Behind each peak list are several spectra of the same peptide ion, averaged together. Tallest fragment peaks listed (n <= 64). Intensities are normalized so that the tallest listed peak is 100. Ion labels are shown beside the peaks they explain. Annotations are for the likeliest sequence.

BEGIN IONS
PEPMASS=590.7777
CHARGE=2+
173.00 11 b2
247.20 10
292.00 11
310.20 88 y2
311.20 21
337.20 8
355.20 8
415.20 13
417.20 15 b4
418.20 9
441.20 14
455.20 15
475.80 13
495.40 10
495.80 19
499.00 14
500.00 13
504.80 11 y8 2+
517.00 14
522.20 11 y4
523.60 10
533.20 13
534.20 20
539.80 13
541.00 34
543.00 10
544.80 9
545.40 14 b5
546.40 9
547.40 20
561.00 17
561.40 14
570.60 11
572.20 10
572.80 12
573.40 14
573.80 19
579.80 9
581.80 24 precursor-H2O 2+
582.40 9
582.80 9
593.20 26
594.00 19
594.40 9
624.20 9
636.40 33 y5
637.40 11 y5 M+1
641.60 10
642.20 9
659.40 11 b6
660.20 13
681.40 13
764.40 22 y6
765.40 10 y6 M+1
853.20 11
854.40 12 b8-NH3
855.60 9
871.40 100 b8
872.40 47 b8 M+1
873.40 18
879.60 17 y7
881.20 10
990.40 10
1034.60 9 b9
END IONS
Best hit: TAEDKNPDYK, probability 99%
Modified residues: none
Molecular formula: C50H77N13O20
Organism: Danio rerio

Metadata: organism=Danio rerio. Precursor fragmentation: CID. The fragment scans are low resolution (about ±0.5 m/z).